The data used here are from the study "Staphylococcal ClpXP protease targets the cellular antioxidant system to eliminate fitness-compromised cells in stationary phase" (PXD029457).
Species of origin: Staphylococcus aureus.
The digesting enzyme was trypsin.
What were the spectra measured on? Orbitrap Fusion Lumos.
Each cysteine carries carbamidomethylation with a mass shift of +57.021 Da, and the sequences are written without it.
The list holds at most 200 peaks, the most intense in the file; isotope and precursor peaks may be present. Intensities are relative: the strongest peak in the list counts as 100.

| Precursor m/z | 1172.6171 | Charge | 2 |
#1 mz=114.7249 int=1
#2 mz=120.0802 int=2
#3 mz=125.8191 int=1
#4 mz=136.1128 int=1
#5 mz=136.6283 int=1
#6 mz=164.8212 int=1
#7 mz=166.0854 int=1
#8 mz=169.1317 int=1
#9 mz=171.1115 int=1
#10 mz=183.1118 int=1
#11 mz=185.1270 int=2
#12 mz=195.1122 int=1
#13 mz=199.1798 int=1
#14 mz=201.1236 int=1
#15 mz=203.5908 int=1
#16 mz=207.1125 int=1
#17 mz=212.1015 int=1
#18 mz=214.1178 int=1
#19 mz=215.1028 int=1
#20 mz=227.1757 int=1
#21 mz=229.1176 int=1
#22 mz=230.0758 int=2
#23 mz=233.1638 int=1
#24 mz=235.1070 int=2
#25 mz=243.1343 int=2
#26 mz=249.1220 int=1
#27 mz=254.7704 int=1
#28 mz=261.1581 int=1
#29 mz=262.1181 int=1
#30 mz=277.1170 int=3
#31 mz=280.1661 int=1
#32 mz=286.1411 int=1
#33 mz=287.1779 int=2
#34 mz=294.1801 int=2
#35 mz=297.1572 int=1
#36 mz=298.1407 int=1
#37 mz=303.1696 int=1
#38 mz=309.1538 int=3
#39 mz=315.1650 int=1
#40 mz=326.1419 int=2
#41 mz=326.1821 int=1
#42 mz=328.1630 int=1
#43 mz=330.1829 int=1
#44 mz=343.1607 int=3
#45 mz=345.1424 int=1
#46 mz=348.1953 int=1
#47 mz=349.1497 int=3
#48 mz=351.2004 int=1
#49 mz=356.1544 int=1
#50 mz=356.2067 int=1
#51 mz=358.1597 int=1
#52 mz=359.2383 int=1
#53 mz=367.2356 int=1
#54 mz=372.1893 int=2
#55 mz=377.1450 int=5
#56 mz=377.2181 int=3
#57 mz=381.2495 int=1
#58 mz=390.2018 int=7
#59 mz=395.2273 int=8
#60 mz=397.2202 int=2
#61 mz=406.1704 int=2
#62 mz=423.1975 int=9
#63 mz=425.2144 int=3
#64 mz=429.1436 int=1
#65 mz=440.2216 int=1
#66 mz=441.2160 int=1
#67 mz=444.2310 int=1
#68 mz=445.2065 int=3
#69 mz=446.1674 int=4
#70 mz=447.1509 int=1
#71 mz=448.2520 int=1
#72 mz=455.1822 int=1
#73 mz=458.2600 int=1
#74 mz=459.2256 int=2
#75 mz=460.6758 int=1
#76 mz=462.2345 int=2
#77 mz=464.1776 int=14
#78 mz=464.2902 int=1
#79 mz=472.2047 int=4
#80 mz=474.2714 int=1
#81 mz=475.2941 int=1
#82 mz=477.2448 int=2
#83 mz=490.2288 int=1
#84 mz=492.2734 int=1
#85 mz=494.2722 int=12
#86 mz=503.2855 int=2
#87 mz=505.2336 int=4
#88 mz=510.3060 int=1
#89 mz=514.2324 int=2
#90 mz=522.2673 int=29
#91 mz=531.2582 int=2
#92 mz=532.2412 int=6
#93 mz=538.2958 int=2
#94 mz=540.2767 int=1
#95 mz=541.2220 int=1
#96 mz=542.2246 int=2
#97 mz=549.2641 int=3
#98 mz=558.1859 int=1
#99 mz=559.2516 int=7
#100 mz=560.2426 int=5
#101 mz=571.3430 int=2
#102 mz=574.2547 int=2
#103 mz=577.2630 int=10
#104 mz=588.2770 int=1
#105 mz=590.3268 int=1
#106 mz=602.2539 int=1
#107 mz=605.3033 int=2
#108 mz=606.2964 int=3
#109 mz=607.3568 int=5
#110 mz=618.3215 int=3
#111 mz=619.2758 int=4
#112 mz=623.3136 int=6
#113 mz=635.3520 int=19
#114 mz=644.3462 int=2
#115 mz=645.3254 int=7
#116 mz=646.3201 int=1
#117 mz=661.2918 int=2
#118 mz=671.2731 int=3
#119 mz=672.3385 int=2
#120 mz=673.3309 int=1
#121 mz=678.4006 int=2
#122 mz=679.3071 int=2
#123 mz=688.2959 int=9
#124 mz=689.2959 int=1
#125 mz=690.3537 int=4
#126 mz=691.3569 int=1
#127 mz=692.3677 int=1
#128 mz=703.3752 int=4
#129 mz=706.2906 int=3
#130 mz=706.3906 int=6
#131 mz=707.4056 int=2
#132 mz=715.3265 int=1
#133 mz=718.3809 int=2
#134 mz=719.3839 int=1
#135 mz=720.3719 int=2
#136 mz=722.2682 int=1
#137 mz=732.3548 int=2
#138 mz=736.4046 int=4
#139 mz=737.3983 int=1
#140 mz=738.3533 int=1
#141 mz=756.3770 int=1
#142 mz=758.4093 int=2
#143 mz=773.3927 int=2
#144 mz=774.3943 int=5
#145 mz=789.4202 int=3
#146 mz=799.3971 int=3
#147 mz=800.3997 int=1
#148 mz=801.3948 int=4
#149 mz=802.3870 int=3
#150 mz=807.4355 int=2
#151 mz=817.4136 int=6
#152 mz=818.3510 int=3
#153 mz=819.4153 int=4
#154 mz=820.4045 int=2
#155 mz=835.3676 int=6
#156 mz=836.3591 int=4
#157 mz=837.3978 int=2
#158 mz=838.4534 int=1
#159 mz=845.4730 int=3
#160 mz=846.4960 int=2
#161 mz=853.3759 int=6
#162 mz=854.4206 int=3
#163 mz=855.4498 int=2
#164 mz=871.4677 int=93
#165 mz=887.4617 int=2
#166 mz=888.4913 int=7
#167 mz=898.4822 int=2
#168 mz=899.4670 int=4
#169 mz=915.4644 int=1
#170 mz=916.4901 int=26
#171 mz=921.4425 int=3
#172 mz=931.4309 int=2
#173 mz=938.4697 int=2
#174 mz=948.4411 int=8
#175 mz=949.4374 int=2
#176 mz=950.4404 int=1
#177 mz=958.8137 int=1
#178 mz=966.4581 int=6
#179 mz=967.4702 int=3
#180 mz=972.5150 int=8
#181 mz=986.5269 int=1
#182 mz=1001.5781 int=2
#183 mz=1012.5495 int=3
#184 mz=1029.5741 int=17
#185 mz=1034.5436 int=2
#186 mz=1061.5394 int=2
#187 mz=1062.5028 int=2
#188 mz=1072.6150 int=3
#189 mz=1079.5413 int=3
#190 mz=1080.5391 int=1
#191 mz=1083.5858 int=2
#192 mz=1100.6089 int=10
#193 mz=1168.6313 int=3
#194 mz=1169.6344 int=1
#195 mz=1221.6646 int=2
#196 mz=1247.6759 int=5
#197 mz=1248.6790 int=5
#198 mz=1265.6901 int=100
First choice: ISFNDIEFLPPVTPPNNVIAF
Match confidence: 90%
Other contenders: none
Modifications: none
Theoretical neutral mass: 2343.2151 Da
Matched intensity: 55%
Backbone bonds with an ion: 10 of 20
Protein: Uncharacterized protein SAV0968 (SAV0968, Q99VC2)
Protein positions: 78-98
Precursor neutral mass: 2343.220 Da
Peaks accounted for: 120.0802: immonium F, 166.0854: y1, 183.1118: b2-H2O, 185.1270: internal IA, 195.1122: internal PP, 201.1236: b2, 207.1125: internal SF-CO, 212.1015: internal PN, 214.1178: internal NV, 229.1176: internal DI, 230.0758: internal ND, 233.1638: internal FL-CO, 235.1070: internal SF, 243.1343: internal IE, 249.1220: internal EF-CO, 261.1581: internal FL, 262.1181: internal FN, 277.1170: internal EF, 294.1801: internal PPV, 309.1538: internal PPN, 328.1630: internal NNV, 330.1829: b3-H2O, 343.1607: internal NDI, 348.1953: b3, 349.1497: internal SFN, 358.1597: internal DIE, 372.1893: internal IEF-H2O, 377.1450: internal FND, 390.2018: internal IEF, 395.2273: internal PPVT, 423.1975: internal PPNN, 425.2144: internal PNNV, 445.2065: b4-NH3, 462.2345: b4, 464.1776: internal SFND, 472.2047: internal NDIE, 490.2288: internal FNDI, 503.2855: internal IEFL, 505.2336: internal DIEF, 522.2673: internal PPNNV, 538.2958: internal PNNVI, 549.2641: a5, 559.2516: b5-H2O, 577.2630: b5, 635.3520: internal PPNNVI, 672.3385: b6-H2O, 871.4677: y8, 948.4411: b8-H2O, 949.4374: b8-H2O+i, 950.4404: b8-H2O+2i, 966.4581: b8, 967.4702: b8+i, 972.5150: y9, 1061.5394: b9-H2O, 1079.5413: b9, 1080.5391: b9+i, 1168.6313: y11, 1169.6344: y11+i, 1247.6759: y12-H2O, 1248.6790: y12-H2O+i, 1265.6901: y12